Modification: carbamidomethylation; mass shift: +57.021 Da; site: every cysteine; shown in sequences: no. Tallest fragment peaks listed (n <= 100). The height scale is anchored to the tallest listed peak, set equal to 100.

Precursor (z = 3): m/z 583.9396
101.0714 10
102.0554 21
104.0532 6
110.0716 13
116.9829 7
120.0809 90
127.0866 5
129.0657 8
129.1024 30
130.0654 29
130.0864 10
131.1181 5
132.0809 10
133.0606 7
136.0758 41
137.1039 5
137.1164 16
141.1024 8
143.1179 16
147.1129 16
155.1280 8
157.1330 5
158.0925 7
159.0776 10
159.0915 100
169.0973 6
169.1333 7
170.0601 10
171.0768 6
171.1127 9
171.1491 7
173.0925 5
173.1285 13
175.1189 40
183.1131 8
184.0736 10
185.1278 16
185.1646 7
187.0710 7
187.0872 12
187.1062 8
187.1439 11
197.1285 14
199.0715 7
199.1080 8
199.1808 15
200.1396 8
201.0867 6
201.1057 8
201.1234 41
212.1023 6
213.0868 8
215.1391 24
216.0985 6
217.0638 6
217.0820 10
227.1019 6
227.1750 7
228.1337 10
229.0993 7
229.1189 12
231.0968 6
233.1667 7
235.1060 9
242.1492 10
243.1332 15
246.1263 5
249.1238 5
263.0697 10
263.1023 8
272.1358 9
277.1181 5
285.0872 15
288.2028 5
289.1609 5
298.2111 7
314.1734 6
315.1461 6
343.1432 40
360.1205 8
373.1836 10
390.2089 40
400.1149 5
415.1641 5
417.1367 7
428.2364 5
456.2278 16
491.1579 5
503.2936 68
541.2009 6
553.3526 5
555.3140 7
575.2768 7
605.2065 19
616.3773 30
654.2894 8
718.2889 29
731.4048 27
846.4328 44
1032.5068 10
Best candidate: M[+15.9949]DPMNIWDDIITNR
Confidence: 0.90
Other possibilities: MDPM[+15.9949]NIWDDIITNR - 0.05
The peaks do not settle the modification site.
Elemental formula: C74H116N20O25S2 | Bond coverage: 12 of 13 | Protein: DNA-dependent protein kinase catalytic subunit (PRKDC, P78527) | Precursor neutral mass: 1748.797 Da | Order taken from the database: M1-D2
Fragment annotation, taking the likeliest candidate:
  104.0532 imm(M)
  158.0925 y1-NH3
  159.0915 imm(W)
  175.1189 y1
  199.0715 b2-CH4SO
  263.0697 b2
  272.1358 y2-NH3
  289.1609 y2
  343.1432 internal PMN
  360.1205 b3
  373.1836 y3-NH3
  390.2089 y3
  456.2278 internal PMNI
  491.1579 b4
  503.2936 y4
  605.2065 b5
  616.3773 y5
  654.2894 b6-CH4SO
  718.2889 b6
  731.4048 y6
  846.4328 y7
  1032.5068 y8

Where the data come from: The sample is from Homo sapiens. Sample details: material: breast tumour tissue (FFPE) spiked with super-SILAC mix. Digestion protease: trypsin. Ions fragmented via HCD.